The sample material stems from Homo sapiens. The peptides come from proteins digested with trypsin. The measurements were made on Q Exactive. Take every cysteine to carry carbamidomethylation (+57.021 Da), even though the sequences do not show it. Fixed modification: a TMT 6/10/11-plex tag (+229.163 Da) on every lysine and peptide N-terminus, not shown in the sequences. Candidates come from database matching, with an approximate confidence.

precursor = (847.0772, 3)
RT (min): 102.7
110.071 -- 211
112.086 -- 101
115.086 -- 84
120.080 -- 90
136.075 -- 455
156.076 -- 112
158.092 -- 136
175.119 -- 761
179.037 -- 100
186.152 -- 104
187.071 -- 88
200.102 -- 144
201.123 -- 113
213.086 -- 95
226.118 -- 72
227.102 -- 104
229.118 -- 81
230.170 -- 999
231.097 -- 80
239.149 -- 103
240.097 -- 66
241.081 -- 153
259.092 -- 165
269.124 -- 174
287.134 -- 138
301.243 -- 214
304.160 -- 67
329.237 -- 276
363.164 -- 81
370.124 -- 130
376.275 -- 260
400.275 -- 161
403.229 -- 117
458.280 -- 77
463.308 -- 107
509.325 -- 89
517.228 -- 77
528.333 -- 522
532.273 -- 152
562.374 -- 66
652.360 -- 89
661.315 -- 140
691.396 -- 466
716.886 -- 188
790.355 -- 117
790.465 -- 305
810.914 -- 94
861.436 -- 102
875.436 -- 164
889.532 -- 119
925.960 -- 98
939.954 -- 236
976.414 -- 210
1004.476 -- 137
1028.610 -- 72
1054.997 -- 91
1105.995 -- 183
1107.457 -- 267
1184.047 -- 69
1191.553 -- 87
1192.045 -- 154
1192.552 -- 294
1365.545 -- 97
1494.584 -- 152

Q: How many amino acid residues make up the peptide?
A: A total of 19 residues.

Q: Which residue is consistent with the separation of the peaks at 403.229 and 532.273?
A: Observed 129.044, residue mass 129.043, matched to glutamate (E).

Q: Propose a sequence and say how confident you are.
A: VAQYVVREEEMGEEEEVER
Confidence in the match: near certain, 99%

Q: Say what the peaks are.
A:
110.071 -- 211 ?
112.086 -- 101 imm R-NH3
115.086 -- 84 ?
120.080 -- 90 ?
136.075 -- 455 imm Y
156.076 -- 112 ?
158.092 -- 136 y1-NH3
175.119 -- 761 y1
179.037 -- 100 ?
186.152 -- 104 ?
187.071 -- 88 internal GE
200.102 -- 144 internal AQ
201.123 -- 113 internal EV-CO
213.086 -- 95 ?
226.118 -- 72 ?
227.102 -- 104 ?
229.118 -- 81 internal EV
230.170 -- 999 intact tag
231.097 -- 80 internal EE-CO
239.149 -- 103 ?
240.097 -- 66 ?
241.081 -- 153 internal EE-H2O
259.092 -- 165 internal EE
269.124 -- 174 ?
287.134 -- 138 y2-NH3
301.243 -- 214 a1
304.160 -- 67 y2
329.237 -- 276 b1
363.164 -- 81 internal AQY
370.124 -- 130 ?
376.275 -- 260 ?
400.275 -- 161 b2
403.229 -- 117 y3
458.280 -- 77 ?
463.308 -- 107 ?
509.325 -- 89 ?
517.228 -- 77 ?
528.333 -- 522 b3
532.273 -- 152 y4
562.374 -- 66 ?
652.360 -- 89 b9^2
661.315 -- 140 y5
691.396 -- 466 b4
716.886 -- 188 b10^2
790.355 -- 117 y6
790.465 -- 305 b5
810.914 -- 94 b12^2
861.436 -- 102 ?
875.436 -- 164 b13^2
889.532 -- 119 b6
925.960 -- 98 ?
939.954 -- 236 b14^2
976.414 -- 210 y8
1004.476 -- 137 b15^2
1028.610 -- 72 b7-NH3
1054.997 -- 91 ?
1105.995 -- 183 y18^2
1107.457 -- 267 y9
1184.047 -- 69 ?
1191.553 -- 87 ?
1192.045 -- 154 ?
1192.552 -- 294 ?
1365.545 -- 97 y11
1494.584 -- 152 y12

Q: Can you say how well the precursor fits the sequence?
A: theoretical_mz=847.0776; error=-0.5 ppm.

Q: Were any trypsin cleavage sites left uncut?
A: 1, C-terminal to R7.